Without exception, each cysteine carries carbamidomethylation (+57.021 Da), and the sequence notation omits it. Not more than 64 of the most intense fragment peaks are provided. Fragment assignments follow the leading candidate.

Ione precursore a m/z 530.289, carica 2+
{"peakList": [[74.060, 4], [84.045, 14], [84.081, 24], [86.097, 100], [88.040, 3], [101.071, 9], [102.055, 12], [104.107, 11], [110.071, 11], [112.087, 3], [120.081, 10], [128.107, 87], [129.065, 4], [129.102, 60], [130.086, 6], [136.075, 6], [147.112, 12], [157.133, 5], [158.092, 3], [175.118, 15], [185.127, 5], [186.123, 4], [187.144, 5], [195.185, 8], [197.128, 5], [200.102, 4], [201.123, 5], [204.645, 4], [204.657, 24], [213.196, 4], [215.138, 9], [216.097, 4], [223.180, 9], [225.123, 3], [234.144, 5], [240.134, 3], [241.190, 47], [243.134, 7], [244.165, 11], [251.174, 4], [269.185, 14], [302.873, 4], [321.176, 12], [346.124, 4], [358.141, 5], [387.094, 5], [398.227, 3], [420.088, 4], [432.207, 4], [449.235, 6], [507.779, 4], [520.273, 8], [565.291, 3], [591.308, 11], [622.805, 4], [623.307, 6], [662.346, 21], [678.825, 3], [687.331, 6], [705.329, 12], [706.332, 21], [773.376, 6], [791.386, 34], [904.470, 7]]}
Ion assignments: 147.112 -> y1; 234.144 -> y2; 321.176 -> y3; 449.235 -> y4; 520.273 -> y5; 591.308 -> y6; 662.346 -> y7; 791.386 -> y8; 904.470 -> y9; 269.185 -> b2; 398.227 -> b3; 129.102 -> y1-H2O; 130.086 -> y1-NH3; 432.207 -> y4-NH3; 773.376 -> y8-H2O; 251.174 -> b2-H2O; 128.107 -> a1; 241.190 -> a2; 200.102 -> int. AQ; 215.138 -> int. LE-CO; 216.097 -> int. QS; 225.123 -> int. LE-H2O; 243.134 -> int. LE; 84.045 -> imm. E-H2O; 84.081 -> imm. K-NH3; 86.097 -> imm. L/I; 101.071 -> imm. Q; 102.055 -> imm. E
Potential peptides:
- [+42.0106]-LLEAAAQSSK [0.85]
- another sequence or form [0.15]
Monoisotopic mass: 1058.5608 Da | Cleavages seen: 9 of 9 | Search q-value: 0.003 | Observed mass: 1058.563 Da

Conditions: The analysed material came from Mus musculus. The sample: genotype: wild type; treatment: anti-MCCA antibody pull-down. The digesting enzyme was trypsin. MS/MS on Q Exactive, fragmentation by HCD.